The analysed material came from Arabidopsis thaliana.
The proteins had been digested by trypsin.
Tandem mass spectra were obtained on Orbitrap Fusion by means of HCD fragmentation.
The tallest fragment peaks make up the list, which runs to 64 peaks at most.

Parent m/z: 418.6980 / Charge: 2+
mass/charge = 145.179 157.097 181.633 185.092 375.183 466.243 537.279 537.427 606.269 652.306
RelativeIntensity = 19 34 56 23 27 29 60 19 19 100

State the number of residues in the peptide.
A total of 8 residues.

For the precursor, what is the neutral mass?
The calculation (m/z − 1.00728) × 2 returns 835.381 Da.

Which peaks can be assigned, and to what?
157.097 (a2); 185.092 (b2); 375.183 (y7^2); 466.243 (y4); 537.279 (y5); 652.306 (y6)

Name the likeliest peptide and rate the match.
SPDASGFR - confident, 99%

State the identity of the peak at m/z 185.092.
m/z 185.092 represents b2, namely the first 2 residues (SP), charge 1+.

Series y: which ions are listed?
y4, y5, y6 and y7.

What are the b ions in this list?
b2.

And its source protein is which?
Transmembrane protein (DUF2215) (NEMP_B, F4K567), residues 393 to 400; the same sequence is also encoded elsewhere (other genes: 2).